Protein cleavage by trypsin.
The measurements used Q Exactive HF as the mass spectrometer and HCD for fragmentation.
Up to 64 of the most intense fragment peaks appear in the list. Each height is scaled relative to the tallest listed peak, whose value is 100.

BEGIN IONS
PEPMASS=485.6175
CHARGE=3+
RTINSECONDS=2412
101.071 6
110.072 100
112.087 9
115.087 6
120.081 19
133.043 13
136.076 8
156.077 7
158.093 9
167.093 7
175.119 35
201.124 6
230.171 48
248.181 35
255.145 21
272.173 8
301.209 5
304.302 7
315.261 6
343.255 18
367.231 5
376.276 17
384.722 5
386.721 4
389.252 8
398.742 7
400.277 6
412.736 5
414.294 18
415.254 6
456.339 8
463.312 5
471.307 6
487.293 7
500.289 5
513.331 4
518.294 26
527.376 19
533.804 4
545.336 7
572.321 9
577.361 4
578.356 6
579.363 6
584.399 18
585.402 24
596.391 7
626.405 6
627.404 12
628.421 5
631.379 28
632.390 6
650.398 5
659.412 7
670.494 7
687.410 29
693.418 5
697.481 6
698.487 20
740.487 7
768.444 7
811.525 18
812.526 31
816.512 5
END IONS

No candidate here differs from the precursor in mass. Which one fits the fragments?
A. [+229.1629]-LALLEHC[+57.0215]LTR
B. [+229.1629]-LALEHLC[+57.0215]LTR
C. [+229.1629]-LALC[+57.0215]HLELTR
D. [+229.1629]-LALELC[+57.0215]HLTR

Answer: C
Matching the b and y ions to the spectrum gives 6 for A, 6 for B, 12 for C and 6 for D.

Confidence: near certain
Peak identities:
H immonium: 110.072
intact tag: 230.171
y1: 175.119
b4: 687.410
y5: 631.379
y4: 518.294
b3: 527.376
b1: 343.255
b2: 414.294
C(cam) immonium: 133.043
y1-NH3: 158.093
R-NH3 immonium: 112.087
y3: 389.252
y6: 768.444
a4: 659.412
a1: 315.261
b5++: 412.736
y6++: 384.722
y4-H2O: 500.289
b7++: 533.804